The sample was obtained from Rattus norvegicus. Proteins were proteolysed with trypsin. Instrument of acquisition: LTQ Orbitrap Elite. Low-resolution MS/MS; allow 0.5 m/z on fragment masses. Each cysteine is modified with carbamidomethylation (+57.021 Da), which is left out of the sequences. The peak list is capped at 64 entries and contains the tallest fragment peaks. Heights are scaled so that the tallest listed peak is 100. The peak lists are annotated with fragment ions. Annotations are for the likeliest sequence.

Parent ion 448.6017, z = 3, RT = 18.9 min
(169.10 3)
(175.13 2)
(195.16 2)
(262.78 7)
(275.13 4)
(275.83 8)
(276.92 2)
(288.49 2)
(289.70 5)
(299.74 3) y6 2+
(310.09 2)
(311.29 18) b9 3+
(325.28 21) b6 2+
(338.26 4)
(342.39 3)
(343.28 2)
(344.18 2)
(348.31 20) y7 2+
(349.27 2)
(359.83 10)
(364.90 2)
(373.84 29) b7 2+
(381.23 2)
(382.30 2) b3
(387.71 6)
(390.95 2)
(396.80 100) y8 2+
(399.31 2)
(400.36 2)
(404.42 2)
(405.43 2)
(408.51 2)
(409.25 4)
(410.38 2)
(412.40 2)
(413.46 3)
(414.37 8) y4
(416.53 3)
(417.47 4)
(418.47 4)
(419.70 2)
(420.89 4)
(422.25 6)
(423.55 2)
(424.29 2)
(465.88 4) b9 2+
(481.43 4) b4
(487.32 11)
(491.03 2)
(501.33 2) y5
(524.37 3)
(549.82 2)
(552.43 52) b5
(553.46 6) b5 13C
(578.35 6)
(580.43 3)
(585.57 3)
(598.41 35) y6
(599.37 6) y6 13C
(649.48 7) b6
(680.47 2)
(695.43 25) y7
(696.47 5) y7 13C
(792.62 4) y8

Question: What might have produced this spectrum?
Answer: RKPVAPPPSPAAR
Certainty: 0.99